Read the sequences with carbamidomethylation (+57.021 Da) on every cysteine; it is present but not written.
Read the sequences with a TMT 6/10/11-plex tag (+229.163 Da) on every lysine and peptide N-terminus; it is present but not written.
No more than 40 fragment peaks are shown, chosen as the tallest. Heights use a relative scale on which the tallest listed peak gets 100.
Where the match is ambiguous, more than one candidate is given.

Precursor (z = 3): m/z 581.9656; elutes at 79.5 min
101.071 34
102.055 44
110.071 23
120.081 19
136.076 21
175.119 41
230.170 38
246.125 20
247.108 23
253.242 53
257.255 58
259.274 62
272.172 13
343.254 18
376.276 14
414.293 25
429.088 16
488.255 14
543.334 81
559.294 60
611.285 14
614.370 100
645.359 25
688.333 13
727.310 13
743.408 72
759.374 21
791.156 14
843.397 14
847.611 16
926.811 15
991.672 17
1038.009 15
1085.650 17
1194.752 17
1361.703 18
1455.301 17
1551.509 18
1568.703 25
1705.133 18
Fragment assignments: y1 +R at 175.119; y4 +ANQ at 488.255; y5 +A at 559.294; y6 +E at 688.333; y7 +A at 759.374; b1 +L at 343.254; b2 +A at 414.293; b3 +E at 543.334; b4 +A at 614.370; b5 +E at 743.408; imm Q at 101.071; imm E at 102.055; whole tag at 230.170
Likeliest peptide: LAEAEQNAEAANQR (prob. 0.99)
Monoisotopic mass: 1742.8750 Da; Matched intensity: 49%; Bond coverage: 10 of 13; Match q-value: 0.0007; Source protein: Myosin heavy chain 6/7 (MGAL_10B042719, A0A8B6H7X6); Protein positions: 2987-3000; Neutral mass: 1742.875 Da

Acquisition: The sample derives from Mytilus galloprovincialis. Recorded for this sample: run type: fraction series; material: gills; mixed conditions: control, solvent control (acetone) and TDCPP 10 µg/L at 7 and 28 days; extract: high pH reversed-phase peptide fraction; fraction: fraction 1. Proteins were proteolysed with trypsin. The peptides were measured on LTQ Orbitrap Elite.